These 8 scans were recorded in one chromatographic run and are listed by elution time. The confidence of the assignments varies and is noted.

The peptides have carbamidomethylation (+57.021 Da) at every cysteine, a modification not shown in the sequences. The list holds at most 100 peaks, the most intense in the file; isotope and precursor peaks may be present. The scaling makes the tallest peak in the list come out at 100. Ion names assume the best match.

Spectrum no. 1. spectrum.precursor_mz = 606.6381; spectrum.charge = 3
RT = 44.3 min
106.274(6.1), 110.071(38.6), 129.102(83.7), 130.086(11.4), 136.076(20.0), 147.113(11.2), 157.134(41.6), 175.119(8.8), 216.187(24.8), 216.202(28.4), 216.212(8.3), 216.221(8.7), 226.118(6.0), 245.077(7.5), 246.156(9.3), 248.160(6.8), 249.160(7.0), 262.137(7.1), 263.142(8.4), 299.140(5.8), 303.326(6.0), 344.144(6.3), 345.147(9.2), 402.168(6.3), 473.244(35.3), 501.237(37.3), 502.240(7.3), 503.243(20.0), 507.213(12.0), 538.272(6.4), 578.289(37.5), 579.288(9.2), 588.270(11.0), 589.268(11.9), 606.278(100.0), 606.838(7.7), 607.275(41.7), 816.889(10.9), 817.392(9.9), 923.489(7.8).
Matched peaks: -
Rank 1: unassigned

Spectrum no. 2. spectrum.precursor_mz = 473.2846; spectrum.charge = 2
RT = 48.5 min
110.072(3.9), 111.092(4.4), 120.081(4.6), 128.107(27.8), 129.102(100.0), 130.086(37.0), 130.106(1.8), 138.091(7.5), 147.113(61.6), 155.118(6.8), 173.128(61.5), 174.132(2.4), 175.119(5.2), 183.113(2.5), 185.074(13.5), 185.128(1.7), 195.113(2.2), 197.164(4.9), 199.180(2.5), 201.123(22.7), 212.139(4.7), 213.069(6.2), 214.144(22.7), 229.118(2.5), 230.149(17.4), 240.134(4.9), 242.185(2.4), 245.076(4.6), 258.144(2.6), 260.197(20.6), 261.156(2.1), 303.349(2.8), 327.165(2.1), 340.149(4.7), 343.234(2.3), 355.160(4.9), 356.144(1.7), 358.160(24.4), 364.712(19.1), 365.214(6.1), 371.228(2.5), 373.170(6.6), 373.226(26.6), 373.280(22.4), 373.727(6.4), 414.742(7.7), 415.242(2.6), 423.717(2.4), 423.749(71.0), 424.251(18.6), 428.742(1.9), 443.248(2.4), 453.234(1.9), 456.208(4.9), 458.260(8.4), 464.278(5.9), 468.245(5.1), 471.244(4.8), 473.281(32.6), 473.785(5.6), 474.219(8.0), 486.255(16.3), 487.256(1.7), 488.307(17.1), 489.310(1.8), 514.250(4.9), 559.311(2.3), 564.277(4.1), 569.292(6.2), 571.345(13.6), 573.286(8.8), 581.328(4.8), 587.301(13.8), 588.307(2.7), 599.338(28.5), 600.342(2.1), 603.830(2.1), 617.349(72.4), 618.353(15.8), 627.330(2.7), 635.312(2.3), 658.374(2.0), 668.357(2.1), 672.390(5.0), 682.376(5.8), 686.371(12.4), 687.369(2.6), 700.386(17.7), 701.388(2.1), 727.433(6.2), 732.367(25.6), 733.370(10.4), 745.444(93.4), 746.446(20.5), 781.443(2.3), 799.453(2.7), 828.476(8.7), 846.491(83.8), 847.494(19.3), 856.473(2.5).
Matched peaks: -
Rank 1: unassigned

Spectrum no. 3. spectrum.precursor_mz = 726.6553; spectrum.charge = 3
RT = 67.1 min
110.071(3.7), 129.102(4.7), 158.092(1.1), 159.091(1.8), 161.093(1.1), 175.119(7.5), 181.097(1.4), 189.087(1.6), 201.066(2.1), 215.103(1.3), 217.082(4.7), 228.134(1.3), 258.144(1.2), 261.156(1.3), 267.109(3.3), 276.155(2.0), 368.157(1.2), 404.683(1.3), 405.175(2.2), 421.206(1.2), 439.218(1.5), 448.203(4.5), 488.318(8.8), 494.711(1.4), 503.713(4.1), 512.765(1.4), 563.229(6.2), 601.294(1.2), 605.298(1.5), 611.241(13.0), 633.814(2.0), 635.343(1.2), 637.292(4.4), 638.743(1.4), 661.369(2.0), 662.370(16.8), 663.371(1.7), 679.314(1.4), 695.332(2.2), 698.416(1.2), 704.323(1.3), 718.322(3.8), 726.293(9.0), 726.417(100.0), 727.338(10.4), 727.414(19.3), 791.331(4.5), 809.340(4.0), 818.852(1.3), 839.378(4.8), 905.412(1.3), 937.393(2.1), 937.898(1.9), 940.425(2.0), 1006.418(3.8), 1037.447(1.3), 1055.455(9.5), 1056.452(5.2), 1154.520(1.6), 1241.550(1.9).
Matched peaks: -
Rank 1: unidentified

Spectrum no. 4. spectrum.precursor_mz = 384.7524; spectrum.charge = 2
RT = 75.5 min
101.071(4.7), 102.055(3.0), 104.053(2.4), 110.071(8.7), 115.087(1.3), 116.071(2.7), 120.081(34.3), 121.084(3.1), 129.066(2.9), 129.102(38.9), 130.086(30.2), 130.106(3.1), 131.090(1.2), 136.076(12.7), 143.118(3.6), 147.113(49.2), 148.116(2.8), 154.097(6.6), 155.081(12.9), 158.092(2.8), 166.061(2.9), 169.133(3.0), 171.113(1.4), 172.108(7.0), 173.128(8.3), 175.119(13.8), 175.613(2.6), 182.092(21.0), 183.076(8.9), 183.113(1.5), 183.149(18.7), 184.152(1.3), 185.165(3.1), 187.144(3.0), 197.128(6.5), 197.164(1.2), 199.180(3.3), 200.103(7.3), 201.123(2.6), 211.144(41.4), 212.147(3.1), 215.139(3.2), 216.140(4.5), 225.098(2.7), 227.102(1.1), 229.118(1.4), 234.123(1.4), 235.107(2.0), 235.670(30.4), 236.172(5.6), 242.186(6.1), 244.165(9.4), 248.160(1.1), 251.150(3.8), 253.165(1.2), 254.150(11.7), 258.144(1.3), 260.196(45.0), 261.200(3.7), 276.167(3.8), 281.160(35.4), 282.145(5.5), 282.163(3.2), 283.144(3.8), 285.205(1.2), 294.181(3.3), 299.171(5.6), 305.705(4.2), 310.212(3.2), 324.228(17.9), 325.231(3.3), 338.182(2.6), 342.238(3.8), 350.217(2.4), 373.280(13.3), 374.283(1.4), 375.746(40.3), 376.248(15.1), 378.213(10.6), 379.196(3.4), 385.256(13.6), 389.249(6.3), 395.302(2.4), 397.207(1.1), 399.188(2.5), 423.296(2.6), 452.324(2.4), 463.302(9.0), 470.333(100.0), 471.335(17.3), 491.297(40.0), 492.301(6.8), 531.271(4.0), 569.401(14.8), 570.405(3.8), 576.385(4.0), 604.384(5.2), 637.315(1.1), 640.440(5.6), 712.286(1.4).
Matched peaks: 147.113 = y1, 260.196 = y2, 373.280 = y3, 470.333 = y4, 235.670 = y4++, 569.401 = y5, 285.205 = y5++, 640.440 = y6, 200.103 = b2, 299.171 = b3, 129.102 = y1-H2O, 130.086 = y1-NH3, 242.186 = y2-H2O, 452.324 = y4-H2O, 182.092 = b2-H2O, 183.076 = b2-NH3, 281.160 = b3-H2O, 282.145 = b3-NH3, 378.213 = b4-H2O, 379.196 = b4-NH3, 491.297 = b5-H2O, 604.384 = b6-H2O, 101.071 = a1, 172.108 = a2, 375.746 = p-H2O++, 143.118 = int(AV-CO), 169.133 = int(VP-CO), 171.113 = int(AV), 183.149 = int(PL-CO), 197.128 = int(VP), 211.144 = int(PL), 310.212 = int(VPL), 324.228 = int(PLL), 423.296 = int(VPLL), 130.106 = y1-H2O 13C, 131.090 = y1-NH3 13C, 148.116 = y1 13C, 184.152 = int(PL-CO) 13C, 212.147 = int(PL) 13C, 236.172 = y4++ 13C, 261.200 = y2 13C, 282.163 = b3-H2O 13C, 325.231 = int(PLL) 13C, 374.283 = y3 13C, 376.248 = p-H2O++ 13C, 471.335 = y4 13C, 492.301 = b5-H2O 13C, 570.405 = y5 13C
Rank 1: QAVPLLK
Est. probability: 0.45
Lower-ranked matches: QAVPLIK, 0.45
These differ only by I and L, which have the same mass.

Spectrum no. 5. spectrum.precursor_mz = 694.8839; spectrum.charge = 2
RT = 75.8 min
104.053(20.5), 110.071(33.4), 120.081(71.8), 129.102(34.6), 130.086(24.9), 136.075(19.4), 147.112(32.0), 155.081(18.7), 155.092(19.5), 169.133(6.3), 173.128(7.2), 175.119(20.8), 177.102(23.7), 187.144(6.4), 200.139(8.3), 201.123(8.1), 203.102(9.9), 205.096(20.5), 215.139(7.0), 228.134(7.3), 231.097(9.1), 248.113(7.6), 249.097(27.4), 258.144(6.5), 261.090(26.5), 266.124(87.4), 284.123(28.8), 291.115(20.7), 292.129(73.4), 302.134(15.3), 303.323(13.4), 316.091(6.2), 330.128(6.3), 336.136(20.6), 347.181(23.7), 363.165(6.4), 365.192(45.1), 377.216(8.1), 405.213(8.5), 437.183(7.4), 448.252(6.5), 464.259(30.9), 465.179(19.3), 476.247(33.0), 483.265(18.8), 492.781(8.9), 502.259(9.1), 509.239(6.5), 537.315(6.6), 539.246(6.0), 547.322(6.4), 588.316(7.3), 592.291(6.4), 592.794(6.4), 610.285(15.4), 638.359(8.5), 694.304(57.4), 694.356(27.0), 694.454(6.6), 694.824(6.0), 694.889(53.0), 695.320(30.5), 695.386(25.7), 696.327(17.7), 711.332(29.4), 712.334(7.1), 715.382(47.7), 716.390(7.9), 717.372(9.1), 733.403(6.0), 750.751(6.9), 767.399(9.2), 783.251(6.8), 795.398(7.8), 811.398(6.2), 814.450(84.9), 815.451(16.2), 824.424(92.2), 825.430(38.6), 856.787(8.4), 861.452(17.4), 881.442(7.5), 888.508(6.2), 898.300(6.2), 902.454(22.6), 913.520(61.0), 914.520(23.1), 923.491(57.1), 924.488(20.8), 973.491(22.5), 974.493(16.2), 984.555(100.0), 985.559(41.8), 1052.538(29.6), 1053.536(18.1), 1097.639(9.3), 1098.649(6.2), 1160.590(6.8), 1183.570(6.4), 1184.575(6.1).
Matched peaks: 147.112 = y1, 502.259 = y5, 715.382 = y7, 814.450 = y8, 913.520 = y9, 1097.639 = y11, 292.129 = b3, 405.213 = b4, 476.247 = b5, 984.555 = b10, 492.781 = b10++, 129.102 = y1-H2O, 130.086 = y1-NH3, 448.252 = y9-H2O++, 377.216 = a4, 120.081 = immonium F, 716.390 = y7 13C, 815.451 = y8 13C, 914.520 = y9 13C, 985.559 = b10 13C, 1098.649 = y11 13C
Rank 1: SGFIAVVGRPNSGK
Est. probability: 0.95
Monoisotopic mass: 1387.7572 Da | Mass error: -2.8 ppm | Cleavages seen: 8 of 13 | Order not shown by the fragments: S1-F3, G8-R9, N11-G13

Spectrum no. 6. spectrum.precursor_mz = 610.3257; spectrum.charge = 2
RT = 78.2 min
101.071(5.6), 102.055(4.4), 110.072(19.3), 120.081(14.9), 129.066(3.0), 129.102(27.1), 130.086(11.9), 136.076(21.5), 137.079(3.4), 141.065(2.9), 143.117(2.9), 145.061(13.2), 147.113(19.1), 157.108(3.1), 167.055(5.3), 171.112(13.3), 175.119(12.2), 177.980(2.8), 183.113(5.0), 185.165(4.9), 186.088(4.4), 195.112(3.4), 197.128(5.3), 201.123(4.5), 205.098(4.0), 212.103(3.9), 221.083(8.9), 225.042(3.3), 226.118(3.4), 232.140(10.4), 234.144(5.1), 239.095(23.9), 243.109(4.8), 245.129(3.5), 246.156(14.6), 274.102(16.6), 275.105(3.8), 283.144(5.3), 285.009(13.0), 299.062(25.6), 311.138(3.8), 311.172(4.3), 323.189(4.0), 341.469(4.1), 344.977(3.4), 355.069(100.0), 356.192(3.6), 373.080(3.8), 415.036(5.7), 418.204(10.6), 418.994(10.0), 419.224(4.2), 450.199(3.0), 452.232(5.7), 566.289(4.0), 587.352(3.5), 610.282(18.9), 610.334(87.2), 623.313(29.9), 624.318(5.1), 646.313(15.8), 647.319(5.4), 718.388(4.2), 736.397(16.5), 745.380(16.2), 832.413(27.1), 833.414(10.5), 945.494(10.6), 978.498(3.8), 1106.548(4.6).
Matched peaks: 147.113 = y1, 234.144 = y2, 419.224 = y4, 566.289 = y5, 623.313 = y6, 736.397 = y7, 978.498 = y9, 1106.548 = y11, 171.112 = b2, 356.192 = b4, 129.102 = y1-H2O, 130.086 = y1-NH3, 718.388 = y7-H2O, 143.117 = a2, 243.109 = int(GAN), 101.071 = immonium Q, 120.081 = immonium F, 624.318 = y6 13C
Rank 1: LGANQLGFGQSK
Est. probability: 0.99
Monoisotopic mass: 1218.6357 Da | Mass error: +1.0 ppm | Cleavages seen: 10 of 11 | Order not shown by the fragments: G9-Q10

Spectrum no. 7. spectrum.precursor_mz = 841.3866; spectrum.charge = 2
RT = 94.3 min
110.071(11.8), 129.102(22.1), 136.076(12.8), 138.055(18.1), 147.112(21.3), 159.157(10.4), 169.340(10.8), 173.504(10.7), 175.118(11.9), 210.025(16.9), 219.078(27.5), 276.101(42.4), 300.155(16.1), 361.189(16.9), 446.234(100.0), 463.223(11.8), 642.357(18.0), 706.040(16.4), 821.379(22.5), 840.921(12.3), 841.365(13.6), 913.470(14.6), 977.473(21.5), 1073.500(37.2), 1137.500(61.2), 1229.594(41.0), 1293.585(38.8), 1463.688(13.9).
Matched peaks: 175.118 = y1, 446.234 = y4, 821.379 = y7, 977.473 = y9, 1137.500 = y10, 1293.585 = y12, 1463.688 = y14, 219.078 = b2, 276.101 = b3, 642.357 = y6-CH4SO, 913.470 = y9-CH4SO, 1073.500 = y10-CH4SO, 1229.594 = y12-CH4SO
Rank 1: AM(ox)GLGVCGVDM(ox)IPSSR
Est. probability: 0.95
Monoisotopic mass: 1680.7633 Da | Mass error: -2.8 ppm | Cleavages seen: 8 of 15 | Order not shown by the fragments: A1-M2, G5-V6, G8-V9, D10-I12, P13-S15

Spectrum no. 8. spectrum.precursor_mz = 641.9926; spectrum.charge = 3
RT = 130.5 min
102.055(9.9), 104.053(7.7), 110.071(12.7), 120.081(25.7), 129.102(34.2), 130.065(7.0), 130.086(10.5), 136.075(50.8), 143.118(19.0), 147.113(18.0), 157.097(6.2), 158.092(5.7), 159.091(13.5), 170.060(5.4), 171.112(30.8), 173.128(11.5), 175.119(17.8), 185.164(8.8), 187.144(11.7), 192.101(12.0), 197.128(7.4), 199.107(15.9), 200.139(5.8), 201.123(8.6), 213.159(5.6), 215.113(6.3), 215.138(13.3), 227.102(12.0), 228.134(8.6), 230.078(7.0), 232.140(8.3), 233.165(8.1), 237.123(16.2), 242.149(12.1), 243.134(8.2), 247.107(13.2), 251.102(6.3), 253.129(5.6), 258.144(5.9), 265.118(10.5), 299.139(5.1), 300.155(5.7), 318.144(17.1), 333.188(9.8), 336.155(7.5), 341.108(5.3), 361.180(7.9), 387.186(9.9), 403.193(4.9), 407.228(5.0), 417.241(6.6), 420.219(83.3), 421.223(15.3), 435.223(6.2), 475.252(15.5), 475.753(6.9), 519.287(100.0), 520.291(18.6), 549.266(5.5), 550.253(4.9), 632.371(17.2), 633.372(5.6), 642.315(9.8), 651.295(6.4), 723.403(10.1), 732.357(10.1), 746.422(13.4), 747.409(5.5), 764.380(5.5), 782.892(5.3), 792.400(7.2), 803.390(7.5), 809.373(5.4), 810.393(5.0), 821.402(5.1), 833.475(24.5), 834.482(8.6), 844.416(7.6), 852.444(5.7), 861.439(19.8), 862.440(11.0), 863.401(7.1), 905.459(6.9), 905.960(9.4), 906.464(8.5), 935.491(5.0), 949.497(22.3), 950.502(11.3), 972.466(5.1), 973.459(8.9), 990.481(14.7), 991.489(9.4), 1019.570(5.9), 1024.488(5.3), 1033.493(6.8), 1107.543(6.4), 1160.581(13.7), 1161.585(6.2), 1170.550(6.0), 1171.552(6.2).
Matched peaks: -
Rank 1: unassigned

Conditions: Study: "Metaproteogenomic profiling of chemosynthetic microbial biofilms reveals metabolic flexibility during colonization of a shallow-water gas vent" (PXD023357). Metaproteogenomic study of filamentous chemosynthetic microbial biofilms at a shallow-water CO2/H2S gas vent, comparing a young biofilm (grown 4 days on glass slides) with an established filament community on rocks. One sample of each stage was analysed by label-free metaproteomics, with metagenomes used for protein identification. The sample: organism: microbial mat metagenome (Epsilon- and Gammaproteobacteria); material: filamentous microbial biofilm; setting: shallow-water marine gas vent, about 3 m depth; extract: total protein, Laemmli buffer and urea, in-gel trypsin digest; method: label-free nanoLC-MS/MS, C18, Q Exactive HF, data-dependent acquisition. Peptides were generated by digestion with trypsin.